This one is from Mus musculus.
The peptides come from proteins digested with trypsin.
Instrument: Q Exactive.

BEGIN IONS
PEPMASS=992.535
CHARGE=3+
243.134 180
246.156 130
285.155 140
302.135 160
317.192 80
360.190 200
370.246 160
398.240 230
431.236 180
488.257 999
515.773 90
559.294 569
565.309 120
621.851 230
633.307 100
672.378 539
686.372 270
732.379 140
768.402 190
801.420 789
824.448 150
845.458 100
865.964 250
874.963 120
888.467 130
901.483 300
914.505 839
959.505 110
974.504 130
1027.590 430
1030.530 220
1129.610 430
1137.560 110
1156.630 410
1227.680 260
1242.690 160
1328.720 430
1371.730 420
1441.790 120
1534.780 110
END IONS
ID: IGVGAPVYMAAVLEYLTAEILELAGNAAR
How sure: 0.99
Modifications: none
Molecular formula: C135H219N33O40S
Intensity explained: 79%
Protein: Core histone macro-H2A.1 (Macroh2a1, Q9QZQ8)
Species: Mus musculus
Neutral mass: 2974.583 Da
Annotation: 246.156 y2, 317.192 y3, 431.236 y4, 488.257 y5, 559.294 y6, 672.378 y7, 801.420 y8, 914.505 y9, 1027.590 y10, 1156.630 y11, 1227.680 y12, 1328.720 y13, 1441.790 y14, 398.240 b5, 888.467 b9, 959.505 b10, 1030.530 b11, 1129.610 b12, 1242.690 b13, 1371.730 b14, 1534.780 b15, 370.246 a5, 243.134 int LE, 285.155 int GVGA, 302.135 int TAE, 360.190 int PVY, 633.307 int PVYMAA